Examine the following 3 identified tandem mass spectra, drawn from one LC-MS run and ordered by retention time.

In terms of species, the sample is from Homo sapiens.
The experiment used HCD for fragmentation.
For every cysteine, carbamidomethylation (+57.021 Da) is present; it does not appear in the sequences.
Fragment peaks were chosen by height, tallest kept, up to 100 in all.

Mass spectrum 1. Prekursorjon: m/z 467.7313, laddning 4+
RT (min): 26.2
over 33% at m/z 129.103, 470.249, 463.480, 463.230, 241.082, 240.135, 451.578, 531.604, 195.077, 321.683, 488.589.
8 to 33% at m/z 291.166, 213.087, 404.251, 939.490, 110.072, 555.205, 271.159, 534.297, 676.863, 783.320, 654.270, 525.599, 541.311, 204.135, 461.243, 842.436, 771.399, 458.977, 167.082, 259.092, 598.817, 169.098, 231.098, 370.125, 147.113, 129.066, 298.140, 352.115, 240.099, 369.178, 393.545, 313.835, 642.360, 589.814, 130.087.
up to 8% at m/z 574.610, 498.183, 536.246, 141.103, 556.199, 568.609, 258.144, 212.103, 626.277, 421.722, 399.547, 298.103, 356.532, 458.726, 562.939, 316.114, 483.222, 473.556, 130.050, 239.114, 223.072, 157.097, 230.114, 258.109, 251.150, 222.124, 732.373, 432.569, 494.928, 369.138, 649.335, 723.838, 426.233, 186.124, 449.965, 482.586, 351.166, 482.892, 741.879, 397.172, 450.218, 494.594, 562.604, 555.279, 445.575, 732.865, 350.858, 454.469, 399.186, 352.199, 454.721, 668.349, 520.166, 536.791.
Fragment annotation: 147.113 = y1 +K | 204.135 = y2 +G | 291.166 = y3 +S | 404.251 = y4 +L | 541.311 = y5 +H | 271.159 = y5^2+ | 642.360 = y6 +T | 321.683 = y6^2+ | 771.399 = y7 +E | 842.436 = y8 +A | 421.722 = y8^2+ | 939.490 = y9 +P | 470.249 = y9^2+ | 313.835 = y9^3+ | 534.297 = y10^2+ +K | 356.532 = y10^3+ | 598.817 = y11^2+ +E | 399.547 = y11^3+ | 432.569 = y12^3+ +V | 676.863 = y13^2+ +G | 451.578 = y13^3+ | 494.594 = y14^3+ +E | 258.109 = b2 +QE | 574.610 = b16^3+ | 129.103 = y1-H2O | 130.087 = y1-NH3 | 186.124 = y2-H2O | 461.243 = y9-H2O^2+ | 589.814 = y11-H2O^2+ | 668.349 = y13-NH3^2+ | 732.373 = y14-H2O^2+ | 732.865 = y14-NH3^2+ | 240.099 = b2-H2O | 241.082 = b2-NH3 | 369.138 = b3-H2O | 370.125 = b3-NH3 | 498.183 = b4-H2O | 555.205 = b5-H2O | 654.270 = b6-H2O | 783.320 = b7-H2O | 230.114 = a2 | 463.230 = parent-H2O^4+ | 463.480 = parent-NH3^4+ | 141.103 = internal-PA-CO | 157.097 = internal-GV | 169.098 = internal-PA | 213.087 = internal-ET-H2O | 231.098 = internal-ET | 239.114 = internal-TH | 240.135 = internal-EK-H2O | 251.150 = internal-HL | 258.144 = internal-EK | 259.092 = internal-EE | 298.103 = internal-EEG-H2O | 298.140 = internal-PAE | 316.114 = internal-EEG | 352.199 = internal-THL | 399.186 = internal-PAET | 426.233 = internal-EKPA | 536.246 = internal-PAETH | 649.335 = internal-PAETHL | 110.072 = H immonium | 494.928 = y14^3+ isotope
Proposed peptide: QEEEGVEKPAETHLSGK
Confidence: 99%

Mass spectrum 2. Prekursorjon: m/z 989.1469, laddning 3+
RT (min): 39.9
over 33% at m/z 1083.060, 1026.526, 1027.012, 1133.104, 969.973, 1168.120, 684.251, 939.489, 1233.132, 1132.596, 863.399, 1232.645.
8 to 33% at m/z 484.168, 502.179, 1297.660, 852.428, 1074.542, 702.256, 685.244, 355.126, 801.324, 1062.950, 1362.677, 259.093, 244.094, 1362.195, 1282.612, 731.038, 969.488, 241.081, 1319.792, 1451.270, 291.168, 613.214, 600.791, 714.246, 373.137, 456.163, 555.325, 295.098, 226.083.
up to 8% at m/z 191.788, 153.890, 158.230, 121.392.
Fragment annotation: 291.168 = y3 +SGK | 939.489 = y9 | 969.973 = y18^2+ | 1026.526 = y19^2+ +L | 1083.060 = y20^2+ +I | 1132.596 = y21^2+ +V | 1168.120 = y22^2+ +A | 1232.645 = y23^2+ +E | 244.094 = b2 +EN | 373.137 = b3 +E | 502.179 = b4 +E | 702.256 = b6 +EA | 801.324 = b7 +V | 1074.542 = y20-NH3^2+ | 226.083 = b2-H2O | 355.126 = b3-H2O | 484.168 = b4-H2O | 613.214 = b5-H2O | 684.251 = b6-H2O | 685.244 = b6-NH3 | 241.081 = internal-EE-H2O | 259.093 = internal-EE | 1133.104 = y21^2+ isotope
Proposed peptide: ENEEEAVILAQEEEGVEKPAETHLSGK
Confidence: 90%

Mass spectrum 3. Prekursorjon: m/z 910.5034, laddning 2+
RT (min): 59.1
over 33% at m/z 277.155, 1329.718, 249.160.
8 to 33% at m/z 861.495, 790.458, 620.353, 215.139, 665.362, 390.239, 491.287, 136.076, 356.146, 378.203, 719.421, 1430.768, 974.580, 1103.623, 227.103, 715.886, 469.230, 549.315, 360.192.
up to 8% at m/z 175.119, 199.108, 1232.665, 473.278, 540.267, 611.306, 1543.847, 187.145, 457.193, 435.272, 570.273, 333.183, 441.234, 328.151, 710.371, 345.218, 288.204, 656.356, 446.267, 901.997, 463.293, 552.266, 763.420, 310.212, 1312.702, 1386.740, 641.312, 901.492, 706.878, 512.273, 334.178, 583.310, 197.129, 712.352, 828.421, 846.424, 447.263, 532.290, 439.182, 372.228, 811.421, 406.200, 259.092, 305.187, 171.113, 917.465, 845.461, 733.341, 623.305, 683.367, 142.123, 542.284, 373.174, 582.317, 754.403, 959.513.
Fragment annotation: 175.119 = y1 +R | 288.204 = y2 +I | 435.272 = y3 +F | 549.315 = y4 +N | 620.353 = y5 +A | 719.421 = y6 +V | 790.458 = y7 +A | 861.495 = y8 +A | 974.580 = y9 +L | 1103.623 = y10 +E | 1232.665 = y11 +E | 1329.718 = y12 +P | 665.362 = y12^2+ | 1430.768 = y13 +T | 715.886 = y13^2+ | 1543.847 = y14 +I | 277.155 = b2 +IY | 390.239 = b3 +I | 491.287 = b4 +T | 846.424 = b7 +PEE | 959.513 = b8 +L | 532.290 = y4-NH3 | 1312.702 = y12-NH3 | 656.356 = y12-H2O^2+ | 706.878 = y13-H2O^2+ | 763.420 = y14-H2O^2+ | 372.228 = b3-H2O | 473.278 = b4-H2O | 828.421 = b7-H2O | 249.160 = a2 | 463.293 = a4 | 901.492 = parent-H2O^2+ | 901.997 = parent-NH3^2+ | 171.113 = internal-AV | 187.145 = internal-IT-CO | 197.129 = internal-IT-H2O | 199.108 = internal-TP | 215.139 = internal-IT | 227.103 = internal-PE | 259.092 = internal-EE | 328.151 = internal-TPE | 356.146 = internal-PEE | 360.192 = internal-YIT-H2O | 378.203 = internal-YIT | 441.234 = internal-ITPE | 457.193 = internal-TPEE | 469.230 = internal-PEEL | 540.267 = internal-PEELA | 611.306 = internal-PEELAA | 136.076 = Y immonium
Proposed peptide: IYITPEELAAVANFIR
Confidence: 99%